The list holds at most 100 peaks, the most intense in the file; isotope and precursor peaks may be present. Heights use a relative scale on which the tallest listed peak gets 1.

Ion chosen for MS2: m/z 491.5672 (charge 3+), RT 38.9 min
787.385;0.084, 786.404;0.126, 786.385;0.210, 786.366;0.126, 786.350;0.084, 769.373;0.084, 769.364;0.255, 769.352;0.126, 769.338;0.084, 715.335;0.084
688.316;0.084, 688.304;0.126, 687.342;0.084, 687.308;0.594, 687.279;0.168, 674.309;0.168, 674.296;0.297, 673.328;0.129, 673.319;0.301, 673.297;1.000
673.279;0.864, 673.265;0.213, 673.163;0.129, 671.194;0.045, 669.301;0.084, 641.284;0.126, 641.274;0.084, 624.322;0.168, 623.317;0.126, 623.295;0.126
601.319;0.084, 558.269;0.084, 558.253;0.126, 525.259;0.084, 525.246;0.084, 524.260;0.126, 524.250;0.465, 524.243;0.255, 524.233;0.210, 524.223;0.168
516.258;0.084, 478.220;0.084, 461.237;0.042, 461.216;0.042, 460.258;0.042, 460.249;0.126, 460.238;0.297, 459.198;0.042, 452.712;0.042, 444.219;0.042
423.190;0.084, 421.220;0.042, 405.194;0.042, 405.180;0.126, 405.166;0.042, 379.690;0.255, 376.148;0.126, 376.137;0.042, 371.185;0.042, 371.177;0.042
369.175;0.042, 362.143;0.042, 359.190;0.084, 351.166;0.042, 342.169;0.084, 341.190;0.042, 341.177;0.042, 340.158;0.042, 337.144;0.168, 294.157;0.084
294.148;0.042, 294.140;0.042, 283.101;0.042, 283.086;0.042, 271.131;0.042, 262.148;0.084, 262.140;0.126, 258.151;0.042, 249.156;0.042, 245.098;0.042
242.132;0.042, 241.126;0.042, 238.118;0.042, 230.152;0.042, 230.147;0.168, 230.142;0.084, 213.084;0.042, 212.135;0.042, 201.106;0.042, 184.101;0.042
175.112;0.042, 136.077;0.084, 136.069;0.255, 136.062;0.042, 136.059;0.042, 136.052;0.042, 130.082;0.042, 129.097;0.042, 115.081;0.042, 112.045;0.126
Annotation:
  294.148 y2
  423.190 y3
  524.243 y4
  687.308 y5
  258.151 b2
  444.219 b4
  558.269 b5
  673.297 b6
  337.144 b6 2+
  786.366 b7
  230.152 y2-CH4SO
  359.190 y3-CH4SO
  405.180 y3-H2O
  460.238 y4-CH4SO
  669.301 y5-H2O
  241.126 b2-NH3
  769.352 b7-NH3
  136.077 imm. Y
  525.246 y4 isotope
  674.296 b6 isotope
  688.316 y5 isotope
Potential peptides: {"TREGNDLYTEM[Oxidation]K": 0.99}
PTMs: oxidation on M11 | Molecular formula: C60H97N17O24S | Calculated mass: 1471.6613 Da | Bond coverage: 8 of 11 | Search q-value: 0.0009 | Residues the ladder does not order: T1-R2, E3-G4, M11-K12

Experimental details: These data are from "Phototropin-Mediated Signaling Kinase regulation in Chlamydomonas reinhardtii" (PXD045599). The sample was taken from Chlamydomonas reinhardtii. The proteins were cleaved with trypsin. The instrument used was TripleTOF 5600.